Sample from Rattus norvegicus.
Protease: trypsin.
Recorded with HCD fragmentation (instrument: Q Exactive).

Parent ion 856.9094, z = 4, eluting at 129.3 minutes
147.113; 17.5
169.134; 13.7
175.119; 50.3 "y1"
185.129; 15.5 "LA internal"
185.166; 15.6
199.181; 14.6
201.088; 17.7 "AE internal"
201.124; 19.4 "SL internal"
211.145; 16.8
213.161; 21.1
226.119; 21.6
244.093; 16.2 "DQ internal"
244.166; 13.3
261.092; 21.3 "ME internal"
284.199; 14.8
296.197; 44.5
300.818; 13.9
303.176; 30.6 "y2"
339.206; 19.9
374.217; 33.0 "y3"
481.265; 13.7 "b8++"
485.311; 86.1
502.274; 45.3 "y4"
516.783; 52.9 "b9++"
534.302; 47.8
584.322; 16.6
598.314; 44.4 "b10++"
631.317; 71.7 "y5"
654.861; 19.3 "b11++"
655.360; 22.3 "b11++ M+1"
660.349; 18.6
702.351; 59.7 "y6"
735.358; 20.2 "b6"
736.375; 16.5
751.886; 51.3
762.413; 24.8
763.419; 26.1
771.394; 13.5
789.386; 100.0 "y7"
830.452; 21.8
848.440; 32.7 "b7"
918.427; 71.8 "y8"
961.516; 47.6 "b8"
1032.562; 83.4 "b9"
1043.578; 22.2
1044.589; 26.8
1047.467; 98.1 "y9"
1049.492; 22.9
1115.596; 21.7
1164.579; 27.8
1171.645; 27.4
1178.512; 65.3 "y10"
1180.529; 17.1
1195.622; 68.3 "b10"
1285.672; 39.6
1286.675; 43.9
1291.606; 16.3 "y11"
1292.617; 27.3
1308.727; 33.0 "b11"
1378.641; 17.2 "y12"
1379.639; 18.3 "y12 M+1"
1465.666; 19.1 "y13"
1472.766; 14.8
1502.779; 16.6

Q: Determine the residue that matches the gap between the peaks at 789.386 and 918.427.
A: The observed gap, 129.041, agrees with the residue mass of glutamate (E), 129.043.

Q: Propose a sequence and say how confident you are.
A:
- AFIHHELLAYLYSSADQSSLMEESAEQAQR: 0.99

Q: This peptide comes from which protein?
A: Dynamin-2 (Dnm2, P39052), residues 689 to 718.

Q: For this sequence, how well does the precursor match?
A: Calc. m/z 856.9083, error +1.3 ppm.

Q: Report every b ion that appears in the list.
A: b6, b7, b8, b9, b10 and b11.

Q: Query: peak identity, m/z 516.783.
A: The ion b9++ accounts for m/z 516.783: the first 9 residues (AFIHHELLA), charge 2+.